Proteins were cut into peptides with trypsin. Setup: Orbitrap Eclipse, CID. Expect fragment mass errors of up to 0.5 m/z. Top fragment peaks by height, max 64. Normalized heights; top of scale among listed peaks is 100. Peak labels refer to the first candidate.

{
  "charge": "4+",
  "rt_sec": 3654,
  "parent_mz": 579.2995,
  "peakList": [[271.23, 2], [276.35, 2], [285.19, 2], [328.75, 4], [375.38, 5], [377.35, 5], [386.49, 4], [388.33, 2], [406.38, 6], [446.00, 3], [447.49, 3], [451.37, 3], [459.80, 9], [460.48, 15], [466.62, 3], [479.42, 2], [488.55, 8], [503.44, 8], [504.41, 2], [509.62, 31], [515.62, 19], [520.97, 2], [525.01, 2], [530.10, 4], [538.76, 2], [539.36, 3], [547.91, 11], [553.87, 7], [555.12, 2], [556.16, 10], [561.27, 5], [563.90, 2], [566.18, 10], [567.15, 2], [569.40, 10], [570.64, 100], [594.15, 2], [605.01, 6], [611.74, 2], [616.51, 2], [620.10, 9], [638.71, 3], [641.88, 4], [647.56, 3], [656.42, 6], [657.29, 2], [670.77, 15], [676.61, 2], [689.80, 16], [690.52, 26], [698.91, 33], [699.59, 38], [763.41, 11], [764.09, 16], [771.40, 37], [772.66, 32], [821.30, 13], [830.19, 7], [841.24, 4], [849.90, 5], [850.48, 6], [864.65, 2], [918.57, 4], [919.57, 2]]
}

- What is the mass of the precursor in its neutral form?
  2313.169 Da, which is the difference m/z − 1.00728 multiplied by 4.

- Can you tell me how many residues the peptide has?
  The peptide has 18 residues.

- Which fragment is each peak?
  375.38  y3
406.38  b1
459.80  b5^2+
488.55  b6^2+
503.44  y4
504.41  y4 iso1
515.62  y14^3+
556.16  y10^2+
569.40  b2
616.51  y5
620.10  y11^2+
656.42  b3
657.29  b3 iso1
670.77  y12^2+
698.91  y13^2+
763.41  y14-18^2+
771.40  b4
772.66  y14^2+
830.19  y15^2+
918.57  b5
919.57  b5 iso1

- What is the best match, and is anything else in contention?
  [+304.2071]-TYSDFGTQAHTGQLQSIR (99%)

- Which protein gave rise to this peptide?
  Beta-crystallin A2 (Cryba2, Q9JJV1), residues 176 to 193.

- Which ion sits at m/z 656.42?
  Ion b3 is the peak at m/z 656.42: the first 3 residues (TYS), charge 1+.

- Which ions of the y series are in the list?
  y3, y4, y5, y10, y11, y12, y13, y14 and y15.